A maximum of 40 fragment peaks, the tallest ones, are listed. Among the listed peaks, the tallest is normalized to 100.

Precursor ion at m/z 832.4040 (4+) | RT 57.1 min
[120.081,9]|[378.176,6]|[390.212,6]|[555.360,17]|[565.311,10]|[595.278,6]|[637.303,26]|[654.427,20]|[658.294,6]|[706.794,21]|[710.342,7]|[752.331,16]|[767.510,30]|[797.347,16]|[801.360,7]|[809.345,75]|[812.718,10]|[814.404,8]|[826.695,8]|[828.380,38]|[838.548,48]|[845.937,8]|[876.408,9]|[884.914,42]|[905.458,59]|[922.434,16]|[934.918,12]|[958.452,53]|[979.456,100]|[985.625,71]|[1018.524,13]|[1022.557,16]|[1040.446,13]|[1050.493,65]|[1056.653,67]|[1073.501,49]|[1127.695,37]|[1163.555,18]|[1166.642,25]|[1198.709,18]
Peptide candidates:
- HQEVTSDSSSSKPLDGLFFTLAGLGDSNFNR - 90%
Modified residues: none
Calculated mass: 3325.5851 Da
Mass error: +0.5 ppm
Matched intensity: 49%
Stretches of unproven order: H1-T5, S6-D7, S8-G16, F19-L21, S27-R31
Peak annotations: 637.303 -> y5, 752.331 -> y6, 809.345 -> y7, 922.434 -> y8, 979.456 -> y9, 1050.493 -> y10, 595.278 -> b5, 797.347 -> b7, 828.380 -> b16++, 884.914 -> b17++, 958.452 -> b18++, 1018.524 -> y19-H2O++, 876.408 -> b17-NH3++, 1073.501 -> b20-H2O++, 120.081 -> immonium F

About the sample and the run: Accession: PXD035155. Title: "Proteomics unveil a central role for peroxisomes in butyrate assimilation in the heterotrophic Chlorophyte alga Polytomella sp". Sample source (organism): Polytomella sp. SAG 198.80. Conditions of this sample: strain: SAG 198.80; material: cells; medium: HBP medium with butyrate (1 gC/L); time: exponential growth phase. The peptides result from digestion with trypsin. The peptides were measured on Q Exactive HF.